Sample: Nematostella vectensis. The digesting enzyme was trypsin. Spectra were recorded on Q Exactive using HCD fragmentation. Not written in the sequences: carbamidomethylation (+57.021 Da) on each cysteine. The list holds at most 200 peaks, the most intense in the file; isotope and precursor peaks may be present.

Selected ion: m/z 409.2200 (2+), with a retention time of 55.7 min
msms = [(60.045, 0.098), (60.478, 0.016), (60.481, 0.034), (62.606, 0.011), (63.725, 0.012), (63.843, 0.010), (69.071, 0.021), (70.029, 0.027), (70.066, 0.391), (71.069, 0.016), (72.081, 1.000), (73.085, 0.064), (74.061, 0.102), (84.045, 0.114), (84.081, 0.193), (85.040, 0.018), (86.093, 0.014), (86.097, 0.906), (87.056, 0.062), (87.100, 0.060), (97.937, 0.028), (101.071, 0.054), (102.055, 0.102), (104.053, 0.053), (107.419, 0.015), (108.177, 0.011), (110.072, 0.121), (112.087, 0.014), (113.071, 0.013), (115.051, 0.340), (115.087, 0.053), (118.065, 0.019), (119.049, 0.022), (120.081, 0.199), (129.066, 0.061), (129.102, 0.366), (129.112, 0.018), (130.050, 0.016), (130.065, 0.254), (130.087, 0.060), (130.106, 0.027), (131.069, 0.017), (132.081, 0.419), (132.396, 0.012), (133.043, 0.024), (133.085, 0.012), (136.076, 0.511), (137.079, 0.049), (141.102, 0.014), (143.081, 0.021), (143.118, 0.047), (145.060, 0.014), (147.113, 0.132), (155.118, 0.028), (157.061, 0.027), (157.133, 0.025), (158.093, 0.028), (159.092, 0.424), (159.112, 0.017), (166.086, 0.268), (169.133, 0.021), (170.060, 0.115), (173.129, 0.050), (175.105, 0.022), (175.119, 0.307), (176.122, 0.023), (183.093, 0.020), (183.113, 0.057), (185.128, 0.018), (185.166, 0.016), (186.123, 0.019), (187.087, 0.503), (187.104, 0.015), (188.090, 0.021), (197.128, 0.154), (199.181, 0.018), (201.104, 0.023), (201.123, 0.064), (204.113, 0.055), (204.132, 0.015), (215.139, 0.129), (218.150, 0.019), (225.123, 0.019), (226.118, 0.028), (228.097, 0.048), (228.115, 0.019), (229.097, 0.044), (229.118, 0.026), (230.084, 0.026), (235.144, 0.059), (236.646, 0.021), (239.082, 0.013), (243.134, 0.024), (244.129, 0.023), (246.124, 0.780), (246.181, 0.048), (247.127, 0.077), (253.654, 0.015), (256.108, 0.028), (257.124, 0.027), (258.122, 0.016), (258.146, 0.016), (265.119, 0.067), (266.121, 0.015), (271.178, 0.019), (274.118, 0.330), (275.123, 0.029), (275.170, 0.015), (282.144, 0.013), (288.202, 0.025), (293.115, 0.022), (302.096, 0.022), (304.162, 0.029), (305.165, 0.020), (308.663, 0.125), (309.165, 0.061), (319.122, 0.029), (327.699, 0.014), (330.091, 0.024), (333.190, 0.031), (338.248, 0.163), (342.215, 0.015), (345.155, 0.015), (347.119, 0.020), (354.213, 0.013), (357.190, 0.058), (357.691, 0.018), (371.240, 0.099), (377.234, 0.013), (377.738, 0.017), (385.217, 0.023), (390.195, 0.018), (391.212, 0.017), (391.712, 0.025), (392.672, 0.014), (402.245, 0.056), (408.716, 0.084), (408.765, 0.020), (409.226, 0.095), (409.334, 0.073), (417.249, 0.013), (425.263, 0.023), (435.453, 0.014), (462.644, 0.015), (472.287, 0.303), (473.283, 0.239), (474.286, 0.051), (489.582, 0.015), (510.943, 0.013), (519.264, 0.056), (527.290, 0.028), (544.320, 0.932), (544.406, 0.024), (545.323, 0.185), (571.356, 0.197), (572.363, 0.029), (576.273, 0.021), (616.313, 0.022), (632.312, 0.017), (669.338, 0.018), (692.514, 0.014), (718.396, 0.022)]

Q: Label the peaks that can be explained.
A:
  60.045 a1
  86.097 L/I immonium
  87.056 N immonium
  87.100 L/I immonium M+1
  112.087 R-NH3 immonium
  129.112 R immonium
  158.093 y1-NH3
  159.092 W immonium
  175.119 y1
  176.122 y1 M+1
  246.124 a2
  247.127 a2 M+1
  256.108 b2-H2O
  257.124 AAN internal
  271.178 y2-NH3
  274.118 b2
  275.123 b2 M+1
  288.202 y2
  345.155 b3
  357.190 y6-NH3++
  357.691 y6-NH3++ M+1
  385.217 y3-NH3
  402.245 y3
  473.283 y4
  474.286 y4 M+1
  527.290 y5-NH3
  544.320 y5
  545.323 y5 M+1

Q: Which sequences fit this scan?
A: SWAANLR
ID confidence: 99%

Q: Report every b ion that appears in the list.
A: b2 and b3.